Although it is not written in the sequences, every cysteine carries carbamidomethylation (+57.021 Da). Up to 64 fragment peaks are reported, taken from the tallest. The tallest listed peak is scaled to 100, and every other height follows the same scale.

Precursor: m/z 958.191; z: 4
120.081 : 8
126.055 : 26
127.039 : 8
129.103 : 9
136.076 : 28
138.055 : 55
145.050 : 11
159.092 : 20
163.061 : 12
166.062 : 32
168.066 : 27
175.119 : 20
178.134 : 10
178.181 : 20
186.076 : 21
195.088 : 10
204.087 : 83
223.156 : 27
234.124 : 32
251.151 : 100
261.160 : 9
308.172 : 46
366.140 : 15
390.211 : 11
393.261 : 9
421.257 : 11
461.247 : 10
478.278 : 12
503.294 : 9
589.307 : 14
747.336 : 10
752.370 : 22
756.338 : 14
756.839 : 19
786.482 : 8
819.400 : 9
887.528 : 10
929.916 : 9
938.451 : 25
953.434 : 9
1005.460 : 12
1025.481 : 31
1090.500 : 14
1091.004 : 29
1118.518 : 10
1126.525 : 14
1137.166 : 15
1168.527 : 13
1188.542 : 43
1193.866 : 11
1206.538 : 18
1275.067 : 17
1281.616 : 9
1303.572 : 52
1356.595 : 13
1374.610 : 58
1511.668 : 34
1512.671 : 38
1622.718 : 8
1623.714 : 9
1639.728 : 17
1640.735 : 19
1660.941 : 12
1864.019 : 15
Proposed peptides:
1) LHGLGPEDEGIYHCAPSAWVQHADYSWYQAGSAR picked at isotope +1	15%
2) LHGLGPEDEGIYHCAPSAWVQ[Deamidated]HADYSWYQAGSAR	15%
A deamidated peptide is hard to tell from a heavier isotope of the unmodified one.
Precursor neutral mass: 3828.735 Da (M+1 peak)
Ion assignments (top candidate): {"y1": 175.12, "y4": 390.21, "y5": 461.25, "y6": 589.31, "y7": 752.37, "y8": 938.45, "y9": 1025.48, "y10": 1188.54, "y11": 1303.57, "y12": 1374.61, "y13": 1511.67, "y13++": 756.34, "y14": 1639.73, "y19++": 1090.50, "b2": 251.15, "b3": 308.17, "b4": 421.26, "b5": 478.28, "b8": 819.40, "b10": 1005.46, "b12": 1281.62, "y12-H2O": 1356.60, "y13-H2O++": 747.34, "a2": 223.16, "a4": 393.26, "p-H2O++++": 953.43, "internal-HG": 195.09, "Y immonium": 136.08, "W immonium": 159.09, "y13++ 13C": 756.84, "y19++ 13C": 1091.00, "y13 13C": 1512.67, "y14 13C": 1640.74}

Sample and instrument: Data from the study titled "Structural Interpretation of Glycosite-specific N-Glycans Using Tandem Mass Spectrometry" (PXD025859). Proteolytic enzyme: trypsin. Spectra from Orbitrap Fusion Lumos, fragmentation method HCD.